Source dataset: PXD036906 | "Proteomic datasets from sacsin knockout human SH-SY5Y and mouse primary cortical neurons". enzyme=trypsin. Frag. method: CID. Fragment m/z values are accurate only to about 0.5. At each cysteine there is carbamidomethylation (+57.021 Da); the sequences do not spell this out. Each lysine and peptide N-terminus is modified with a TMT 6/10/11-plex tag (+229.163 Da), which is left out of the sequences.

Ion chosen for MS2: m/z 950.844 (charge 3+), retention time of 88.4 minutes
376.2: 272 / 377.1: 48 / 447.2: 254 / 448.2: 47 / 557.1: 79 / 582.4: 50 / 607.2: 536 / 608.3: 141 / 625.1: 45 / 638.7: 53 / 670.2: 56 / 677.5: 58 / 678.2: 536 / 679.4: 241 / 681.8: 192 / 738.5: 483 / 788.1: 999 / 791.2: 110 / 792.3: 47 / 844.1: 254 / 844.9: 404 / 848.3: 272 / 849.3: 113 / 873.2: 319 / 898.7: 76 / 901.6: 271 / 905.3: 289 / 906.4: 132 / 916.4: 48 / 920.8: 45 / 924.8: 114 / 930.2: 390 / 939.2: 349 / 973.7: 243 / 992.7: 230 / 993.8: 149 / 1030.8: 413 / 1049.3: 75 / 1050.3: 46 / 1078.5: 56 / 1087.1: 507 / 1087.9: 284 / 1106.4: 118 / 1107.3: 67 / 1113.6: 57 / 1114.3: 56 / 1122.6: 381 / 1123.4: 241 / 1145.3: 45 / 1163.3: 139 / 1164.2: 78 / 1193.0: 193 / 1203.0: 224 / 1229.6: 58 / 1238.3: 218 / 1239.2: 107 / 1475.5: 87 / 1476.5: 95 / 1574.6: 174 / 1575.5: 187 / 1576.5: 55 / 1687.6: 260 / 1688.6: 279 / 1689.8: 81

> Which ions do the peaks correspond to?
* 788.1 = b14^2
* 607.2 = y3
* 678.2 = y4
* 1087.1 = b22^2
* 738.5 = b13^2
* 1030.8 = b21^2
* 844.9 = b15^2
* 930.2 = b18^2
* 1122.6 = b23^2
* 873.2 = b16^2
* 905.3 = y7
* 1688.6 = b15 13C
* 376.2 = y1
* 848.3 = y6
* 901.6 = b17^2
* 1687.6 = b15
* 447.2 = y2
* 973.7 = b19^2
* 679.4 = y4 13C
* 992.7 = y8 or b20-18^2
* 1203.0 = b24^2
* 1238.3 = b25^2
* 681.8 = b12^2
* 1575.5 = b14 13C
* 1574.6 = b14
* 608.3 = y3 13C
* 1163.3 = y11
* 906.4 = y7 13C
* 1106.4 = y10
* 849.3 = y6 13C
* 791.2 = y5
* 1476.5 = b13 13C
* 1475.5 = b13
* 1164.2 = y11 13C
* 1049.3 = y9
* 1107.3 = y10 13C
* 1113.6 = b23-18^2
* 638.7 = y12^2
* 582.4 = y11^2
* 377.1 = y1 13C
* 448.2 = y2 13C
* 792.3 = y5 13C
* 1050.3 = y9 13C
* 625.1 = b11^2
* 920.8 = b18-18^2

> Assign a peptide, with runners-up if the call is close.
ASAAGGQQSFDLLVIGGGSGGLACAK
Match confidence: 99%
Other contenders: nothing close

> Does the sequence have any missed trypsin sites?
There are none.

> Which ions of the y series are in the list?
y1, y2, y3, y4, y5, y6, y7, y9, y10, y11 and y12.

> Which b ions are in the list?
b11, b12, b13, b14, b15, b16, b17, b18, b19, b21, b22, b23, b24 and b25.